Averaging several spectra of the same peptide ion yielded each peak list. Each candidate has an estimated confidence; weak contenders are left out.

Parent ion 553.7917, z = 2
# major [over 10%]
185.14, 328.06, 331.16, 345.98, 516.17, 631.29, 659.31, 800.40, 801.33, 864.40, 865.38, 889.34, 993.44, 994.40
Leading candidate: IESM(+15.99)AVEALK (highly likely)
Modifications: oxidation on M4
Elemental formula: C47H83N11O17S
Matched intensity: 47%
Backbone bonds with an ion: 3 of 9
Order not shown by the fragments: S3-E7, A8-K10
Labelled peaks:
m/z 331.16: y3
m/z 864.40: y8
m/z 865.38: y8 iso1
m/z 993.44: y9
m/z 994.40: y9 iso1

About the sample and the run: This one is from Zea mays. Fragment ions were generated by HCD. Expect fragment mass errors of up to 0.5 m/z.